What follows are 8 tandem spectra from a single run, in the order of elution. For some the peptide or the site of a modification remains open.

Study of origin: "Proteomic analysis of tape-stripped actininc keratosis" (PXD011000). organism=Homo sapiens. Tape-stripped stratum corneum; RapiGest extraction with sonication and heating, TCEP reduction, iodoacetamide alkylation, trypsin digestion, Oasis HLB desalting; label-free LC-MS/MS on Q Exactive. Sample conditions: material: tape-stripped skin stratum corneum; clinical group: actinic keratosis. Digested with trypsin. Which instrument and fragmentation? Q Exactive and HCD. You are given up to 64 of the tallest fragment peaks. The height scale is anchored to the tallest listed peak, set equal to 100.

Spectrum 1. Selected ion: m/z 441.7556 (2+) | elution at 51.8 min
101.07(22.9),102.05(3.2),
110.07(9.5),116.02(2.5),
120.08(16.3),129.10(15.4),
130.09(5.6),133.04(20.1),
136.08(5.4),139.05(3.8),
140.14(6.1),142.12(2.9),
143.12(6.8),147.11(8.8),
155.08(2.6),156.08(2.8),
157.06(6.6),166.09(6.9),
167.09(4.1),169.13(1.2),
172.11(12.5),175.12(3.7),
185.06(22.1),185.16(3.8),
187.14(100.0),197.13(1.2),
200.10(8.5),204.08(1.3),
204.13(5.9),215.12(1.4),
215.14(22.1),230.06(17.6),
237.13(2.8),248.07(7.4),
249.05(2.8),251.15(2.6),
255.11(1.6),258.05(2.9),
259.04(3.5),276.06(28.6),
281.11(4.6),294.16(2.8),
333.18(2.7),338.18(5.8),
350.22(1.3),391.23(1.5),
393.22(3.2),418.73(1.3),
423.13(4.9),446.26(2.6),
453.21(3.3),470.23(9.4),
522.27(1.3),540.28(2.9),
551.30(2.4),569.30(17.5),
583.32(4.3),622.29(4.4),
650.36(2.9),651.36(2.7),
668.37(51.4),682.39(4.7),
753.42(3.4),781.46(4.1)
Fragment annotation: [(147.11, "y1"), (333.18, "y2"), (470.23, "y3"), (569.30, "y4"), (668.37, "y5"), (781.46, "y6"), (391.23, "y6++"), (215.14, "b2"), (129.10, "y1-H2O"), (130.09, "y1-NH3"), (453.21, "y3-NH3"), (551.30, "y4-H2O"), (650.36, "y5-H2O"), (197.13, "b2-H2O"), (187.14, "a2"), (237.13, "int(VH)"), (522.27, "int(VVHE[+57.0215])"), (110.07, "H immonium")]
Likeliest peptide: TLVVHE[+57.0215]K (weak); alternatively TLVVH[+57.0215]EK (very weak)
Same sequence; the site is what is uncertain.

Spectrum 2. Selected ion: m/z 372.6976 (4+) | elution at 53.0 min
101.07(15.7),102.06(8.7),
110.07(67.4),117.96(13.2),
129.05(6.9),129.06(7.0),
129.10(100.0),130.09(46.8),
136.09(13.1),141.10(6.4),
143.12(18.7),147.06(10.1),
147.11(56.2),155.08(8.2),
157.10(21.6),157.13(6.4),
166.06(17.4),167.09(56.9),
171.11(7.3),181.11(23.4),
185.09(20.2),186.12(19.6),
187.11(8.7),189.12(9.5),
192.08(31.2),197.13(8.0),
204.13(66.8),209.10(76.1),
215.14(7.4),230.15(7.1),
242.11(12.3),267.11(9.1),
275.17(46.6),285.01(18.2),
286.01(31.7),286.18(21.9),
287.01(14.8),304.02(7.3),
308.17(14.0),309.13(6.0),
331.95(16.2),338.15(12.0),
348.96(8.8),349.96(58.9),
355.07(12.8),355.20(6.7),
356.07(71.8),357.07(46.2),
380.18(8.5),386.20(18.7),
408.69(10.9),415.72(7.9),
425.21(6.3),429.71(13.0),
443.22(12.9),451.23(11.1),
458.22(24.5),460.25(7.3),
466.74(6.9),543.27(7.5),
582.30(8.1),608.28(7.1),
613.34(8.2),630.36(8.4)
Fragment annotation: [(147.11, "y1"), (204.13, "y2"), (275.17, "y3"), (460.25, "y5"), (630.36, "y7"), (157.10, "b1"), (429.71, "b7++"), (458.22, "b8++"), (543.27, "b10++"), (130.09, "y1-NH3"), (186.12, "y2-H2O"), (187.11, "y2-NH3"), (386.20, "y4-NH3"), (443.22, "y5-NH3"), (129.10, "a1"), (308.17, "int(HGI)"), (309.13, "int(NHG)"), (338.15, "int(AHE)"), (101.07, "Q immonium"), (102.06, "E immonium"), (110.07, "H immonium")]
Likeliest peptide: [+57.0215]-VAHEINHGIGQAGK (very weak); alternatively VAHEINH[+57.0215]GIGQAGK (very weak); alternatively VAHE[+57.0215]INHGIGQAGK (very weak)
Same sequence; the site is what is uncertain.

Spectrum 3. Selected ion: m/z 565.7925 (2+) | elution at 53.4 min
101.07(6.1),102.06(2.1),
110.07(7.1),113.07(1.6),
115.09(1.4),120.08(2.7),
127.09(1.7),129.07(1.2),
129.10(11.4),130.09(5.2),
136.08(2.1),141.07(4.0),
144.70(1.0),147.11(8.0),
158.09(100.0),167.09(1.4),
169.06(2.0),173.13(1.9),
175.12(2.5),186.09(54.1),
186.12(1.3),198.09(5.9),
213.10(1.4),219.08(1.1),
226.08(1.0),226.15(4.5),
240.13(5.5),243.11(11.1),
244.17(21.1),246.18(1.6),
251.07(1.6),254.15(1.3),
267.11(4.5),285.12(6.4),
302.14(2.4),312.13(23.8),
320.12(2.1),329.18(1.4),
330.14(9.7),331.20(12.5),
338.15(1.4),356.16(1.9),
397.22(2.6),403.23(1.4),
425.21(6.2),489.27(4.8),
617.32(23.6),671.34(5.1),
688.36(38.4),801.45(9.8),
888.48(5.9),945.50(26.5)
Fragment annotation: [(147.11, "y1"), (244.17, "y2"), (331.20, "y3"), (489.27, "y5"), (617.32, "y7"), (688.36, "y8"), (801.45, "y9"), (888.48, "y10"), (945.50, "y11"), (186.09, "b2"), (243.11, "b3"), (330.14, "b4"), (129.10, "y1-H2O"), (130.09, "y1-NH3"), (226.15, "y2-H2O"), (671.34, "y8-NH3"), (312.13, "b4-H2O"), (425.21, "b5-H2O"), (158.09, "a2"), (302.14, "a4"), (101.07, "int(AG-CO)"), (129.07, "int(AG)"), (329.18, "int(AGSI)")]
Likeliest peptide: [+57.0215]-GAGSIAGASASPK (moderate)

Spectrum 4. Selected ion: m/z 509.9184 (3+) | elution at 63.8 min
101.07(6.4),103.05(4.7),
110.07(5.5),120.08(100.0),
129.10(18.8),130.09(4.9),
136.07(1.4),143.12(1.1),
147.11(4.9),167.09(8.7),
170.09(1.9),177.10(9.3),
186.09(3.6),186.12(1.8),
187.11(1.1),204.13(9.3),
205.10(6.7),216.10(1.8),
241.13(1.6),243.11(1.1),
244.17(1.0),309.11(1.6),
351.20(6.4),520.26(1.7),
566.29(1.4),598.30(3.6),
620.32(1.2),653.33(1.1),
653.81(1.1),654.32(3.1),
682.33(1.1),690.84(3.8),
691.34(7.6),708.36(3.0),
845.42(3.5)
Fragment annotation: [(147.11, "y1"), (204.13, "y2"), (351.20, "y3"), (566.29, "y5"), (708.36, "y7"), (845.42, "y8"), (520.26, "y9++"), (598.30, "y11++"), (690.84, "y13++"), (205.10, "b2"), (129.10, "y1-H2O"), (130.09, "y1-NH3"), (186.12, "y2-H2O"), (187.11, "y2-NH3"), (691.34, "y7-NH3"), (653.33, "y12-H2O++"), (653.81, "b12-H2O++"), (682.33, "b13-H2O++"), (177.10, "a2"), (186.09, "int(GQ)"), (216.10, "int(SQ)"), (243.11, "int(GQG)"), (101.07, "Q immonium"), (110.07, "H immonium"), (120.08, "F immonium")]
Likeliest peptide: FGQGVH[+57.0215]HAASQFGK (moderate); alternatively FGQGVHH[+57.0215]AASQFGK (very weak)
Same sequence; the site is what is uncertain.

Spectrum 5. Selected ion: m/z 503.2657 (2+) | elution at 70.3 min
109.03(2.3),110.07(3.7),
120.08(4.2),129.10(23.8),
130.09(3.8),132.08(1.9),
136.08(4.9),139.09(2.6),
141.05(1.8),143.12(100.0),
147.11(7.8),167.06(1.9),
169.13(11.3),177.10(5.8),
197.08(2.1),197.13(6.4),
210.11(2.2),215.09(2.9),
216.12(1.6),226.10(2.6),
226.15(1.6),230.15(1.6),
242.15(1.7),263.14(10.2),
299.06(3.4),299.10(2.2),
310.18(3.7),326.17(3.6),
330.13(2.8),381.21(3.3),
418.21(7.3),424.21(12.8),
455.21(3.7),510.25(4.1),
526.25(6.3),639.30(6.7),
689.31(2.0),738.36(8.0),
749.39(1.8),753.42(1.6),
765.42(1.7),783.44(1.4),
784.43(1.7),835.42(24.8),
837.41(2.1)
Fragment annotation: no assignments
Likeliest peptide: unknown

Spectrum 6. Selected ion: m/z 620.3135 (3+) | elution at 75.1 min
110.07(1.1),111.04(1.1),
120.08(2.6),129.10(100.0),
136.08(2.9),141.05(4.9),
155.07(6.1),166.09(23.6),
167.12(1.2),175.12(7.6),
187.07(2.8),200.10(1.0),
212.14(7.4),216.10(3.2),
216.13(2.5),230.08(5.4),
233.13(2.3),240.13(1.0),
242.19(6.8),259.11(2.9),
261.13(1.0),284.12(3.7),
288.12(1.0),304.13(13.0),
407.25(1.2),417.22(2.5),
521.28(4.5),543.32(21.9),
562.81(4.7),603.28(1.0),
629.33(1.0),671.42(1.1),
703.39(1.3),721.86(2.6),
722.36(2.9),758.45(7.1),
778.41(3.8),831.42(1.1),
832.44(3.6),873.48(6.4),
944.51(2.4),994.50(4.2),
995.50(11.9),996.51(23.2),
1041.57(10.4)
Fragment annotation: [(175.12, "y1"), (543.32, "y5"), (671.42, "y6"), (758.45, "y7"), (873.48, "y8"), (944.51, "y9"), (1041.57, "y10"), (521.28, "y10++"), (721.86, "y14++"), (778.41, "y15++"), (304.13, "b2"), (417.22, "b3"), (603.28, "b5"), (240.13, "b2-CH4SO"), (129.10, "a1"), (187.07, "int(GE)"), (216.10, "int(TN)"), (216.13, "int(SK)"), (233.13, "int(M[+15.9949]L-CO)"), (261.13, "int(M[+15.9949]L)"), (284.12, "int(PAD)"), (288.12, "int(GET)"), (722.36, "y14++ iso1")]
Likeliest peptide: [+57.0215]-VM[+15.9949]LGETNPADSKPGTIR (strong)

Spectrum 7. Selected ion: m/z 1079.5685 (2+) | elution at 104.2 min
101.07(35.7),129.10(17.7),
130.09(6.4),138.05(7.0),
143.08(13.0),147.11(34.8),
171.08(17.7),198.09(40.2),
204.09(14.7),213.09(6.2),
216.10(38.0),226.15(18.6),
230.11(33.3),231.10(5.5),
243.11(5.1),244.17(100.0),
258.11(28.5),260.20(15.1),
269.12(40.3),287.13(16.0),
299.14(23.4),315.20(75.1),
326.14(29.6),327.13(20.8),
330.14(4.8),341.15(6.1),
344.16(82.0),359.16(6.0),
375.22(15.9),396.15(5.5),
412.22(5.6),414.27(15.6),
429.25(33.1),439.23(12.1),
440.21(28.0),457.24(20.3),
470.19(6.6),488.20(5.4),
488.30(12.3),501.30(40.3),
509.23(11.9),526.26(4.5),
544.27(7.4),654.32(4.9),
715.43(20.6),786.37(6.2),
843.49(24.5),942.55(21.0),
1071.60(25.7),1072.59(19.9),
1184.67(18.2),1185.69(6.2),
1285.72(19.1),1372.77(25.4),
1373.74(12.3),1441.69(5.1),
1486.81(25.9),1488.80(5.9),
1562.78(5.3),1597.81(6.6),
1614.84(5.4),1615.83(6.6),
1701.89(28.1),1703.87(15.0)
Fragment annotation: [(147.11, "y1"), (244.17, "y2"), (315.20, "y3"), (414.27, "y4"), (501.30, "y5"), (715.43, "y7"), (843.49, "y8"), (1071.60, "y10"), (1285.72, "y12"), (1372.77, "y13"), (1486.81, "y14"), (1701.89, "y16"), (216.10, "b2"), (287.13, "b3"), (344.16, "b4"), (457.24, "b5"), (544.27, "b6"), (786.37, "b8"), (129.10, "y1-H2O"), (130.09, "y1-NH3"), (226.15, "y2-H2O"), (198.09, "b2-H2O"), (269.12, "b3-H2O"), (326.14, "b4-H2O"), (439.23, "b5-H2O"), (526.26, "b6-H2O"), (654.32, "b7-H2O"), (429.25, "a5"), (230.11, "int(QT)"), (243.11, "int(QN)"), (330.14, "int(SQN)"), (101.07, "Q immonium")]
Likeliest peptide: [+57.0215]-GTAGLSQNSTLEVQTLSVAPK (weak)

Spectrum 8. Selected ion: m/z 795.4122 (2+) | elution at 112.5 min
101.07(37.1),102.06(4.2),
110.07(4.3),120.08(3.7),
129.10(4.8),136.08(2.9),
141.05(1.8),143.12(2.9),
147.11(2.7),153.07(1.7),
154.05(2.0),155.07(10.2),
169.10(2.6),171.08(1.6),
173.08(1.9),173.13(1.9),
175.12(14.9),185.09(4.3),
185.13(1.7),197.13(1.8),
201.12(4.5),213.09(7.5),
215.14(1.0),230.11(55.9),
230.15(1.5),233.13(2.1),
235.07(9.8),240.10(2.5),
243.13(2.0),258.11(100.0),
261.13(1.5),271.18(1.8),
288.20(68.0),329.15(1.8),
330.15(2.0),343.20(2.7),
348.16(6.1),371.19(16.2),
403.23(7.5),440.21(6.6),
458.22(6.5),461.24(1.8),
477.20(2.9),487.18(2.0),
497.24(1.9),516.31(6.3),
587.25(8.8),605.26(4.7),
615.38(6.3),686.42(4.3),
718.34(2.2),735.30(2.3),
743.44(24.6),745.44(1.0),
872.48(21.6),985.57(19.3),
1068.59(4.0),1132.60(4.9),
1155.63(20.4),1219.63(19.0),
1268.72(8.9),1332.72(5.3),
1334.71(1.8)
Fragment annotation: [(175.12, "y1"), (288.20, "y2"), (403.23, "y3"), (516.31, "y4"), (615.38, "y5"), (686.42, "y6"), (743.44, "y7"), (872.48, "y8"), (985.57, "y9"), (1132.60, "y10"), (1219.63, "y11"), (1332.72, "y12"), (258.11, "b2"), (371.19, "b3"), (458.22, "b4"), (605.26, "b5"), (718.34, "b6"), (271.18, "y2-NH3"), (1155.63, "y11-CH4SO"), (1268.72, "y12-CH4SO"), (240.10, "b2-H2O"), (440.21, "b4-H2O"), (587.25, "b5-H2O"), (101.07, "a1"), (230.11, "a2"), (343.20, "a3"), (173.13, "int(IS-CO)"), (201.12, "int(IS)"), (215.14, "int(EI-CO)"), (233.13, "int(M[+15.9949]L-CO)"), (235.07, "int(SM[+15.9949])"), (243.13, "int(EI)"), (261.13, "int(M[+15.9949]L)"), (330.15, "int(ISM[+15.9949]-H2O)"), (348.16, "int(ISM[+15.9949])"), (461.24, "int(ISM[+15.9949]L)"), (477.20, "int(EISM[+15.9949])"), (102.06, "E immonium")]
Likeliest peptide: [+57.0215]-AEISM[+15.9949]LEGAVLDIR (moderate); alternatively AE[+57.0215]ISM[+15.9949]LEGAVLDIR (very weak)
Same sequence; the site is what is uncertain.